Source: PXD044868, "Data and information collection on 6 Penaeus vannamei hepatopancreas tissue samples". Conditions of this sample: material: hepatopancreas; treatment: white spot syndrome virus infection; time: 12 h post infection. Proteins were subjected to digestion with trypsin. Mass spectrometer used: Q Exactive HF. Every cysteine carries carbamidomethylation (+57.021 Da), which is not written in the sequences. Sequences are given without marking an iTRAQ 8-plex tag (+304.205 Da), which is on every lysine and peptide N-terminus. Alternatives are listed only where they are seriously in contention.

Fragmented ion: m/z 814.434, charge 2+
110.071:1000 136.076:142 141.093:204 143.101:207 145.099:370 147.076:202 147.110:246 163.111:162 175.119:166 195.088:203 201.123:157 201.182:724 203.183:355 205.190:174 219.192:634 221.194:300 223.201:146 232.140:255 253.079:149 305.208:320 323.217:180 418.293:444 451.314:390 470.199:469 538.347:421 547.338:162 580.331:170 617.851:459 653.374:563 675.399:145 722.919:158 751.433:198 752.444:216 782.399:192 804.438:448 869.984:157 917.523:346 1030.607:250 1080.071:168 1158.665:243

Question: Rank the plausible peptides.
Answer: LEQEILQHGEQ
Match confidence: confident, 99%

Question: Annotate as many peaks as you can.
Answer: 110.071: imm H, 470.199: y(4), 804.438: b(4), 418.293: b(1), 917.523: b(5), 1030.607: b(6), 1158.665: b(7), 147.076: y(1), 547.338: b(2), 675.399: b(3)

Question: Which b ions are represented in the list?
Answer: b1, b2, b3, b4, b5, b6 and b7.